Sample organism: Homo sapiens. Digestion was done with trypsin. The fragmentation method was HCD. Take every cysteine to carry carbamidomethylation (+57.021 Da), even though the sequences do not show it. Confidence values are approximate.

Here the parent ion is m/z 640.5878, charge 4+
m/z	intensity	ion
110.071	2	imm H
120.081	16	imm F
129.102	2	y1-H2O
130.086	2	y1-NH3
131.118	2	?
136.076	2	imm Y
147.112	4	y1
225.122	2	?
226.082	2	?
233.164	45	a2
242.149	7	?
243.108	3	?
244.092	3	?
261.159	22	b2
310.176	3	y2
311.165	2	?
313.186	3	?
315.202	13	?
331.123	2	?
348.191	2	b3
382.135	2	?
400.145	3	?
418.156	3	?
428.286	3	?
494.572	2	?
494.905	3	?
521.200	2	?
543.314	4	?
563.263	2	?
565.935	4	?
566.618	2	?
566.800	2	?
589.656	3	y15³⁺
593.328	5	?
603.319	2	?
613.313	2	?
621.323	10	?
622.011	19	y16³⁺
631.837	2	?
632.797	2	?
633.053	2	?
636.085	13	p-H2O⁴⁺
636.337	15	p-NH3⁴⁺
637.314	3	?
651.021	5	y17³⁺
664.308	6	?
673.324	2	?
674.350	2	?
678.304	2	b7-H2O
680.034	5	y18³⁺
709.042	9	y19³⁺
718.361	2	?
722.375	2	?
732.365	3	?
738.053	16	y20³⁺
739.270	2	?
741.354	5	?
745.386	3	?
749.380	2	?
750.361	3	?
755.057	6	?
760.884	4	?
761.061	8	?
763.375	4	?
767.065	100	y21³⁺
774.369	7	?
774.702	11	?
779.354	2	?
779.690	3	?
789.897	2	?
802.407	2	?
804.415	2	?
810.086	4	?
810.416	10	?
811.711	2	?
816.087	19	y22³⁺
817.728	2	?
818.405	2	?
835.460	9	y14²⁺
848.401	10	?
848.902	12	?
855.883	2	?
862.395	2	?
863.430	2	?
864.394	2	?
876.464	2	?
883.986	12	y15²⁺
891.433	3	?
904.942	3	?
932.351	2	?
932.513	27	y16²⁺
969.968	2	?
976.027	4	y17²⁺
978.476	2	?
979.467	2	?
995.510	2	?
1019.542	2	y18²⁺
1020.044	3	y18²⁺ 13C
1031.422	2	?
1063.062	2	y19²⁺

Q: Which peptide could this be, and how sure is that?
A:
1. LFSSSSSPPPAKRPYPSVNIHYK, near certain, 99%

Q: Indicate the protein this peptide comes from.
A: C-Jun-amino-terminal kinase-interacting protein 3 (MAPK8IP3, Q9UPT6), residues 579 to 601.

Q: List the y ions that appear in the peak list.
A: y1, y2, y14, y15, y16, y17, y18, y19, y20, y21 and y22.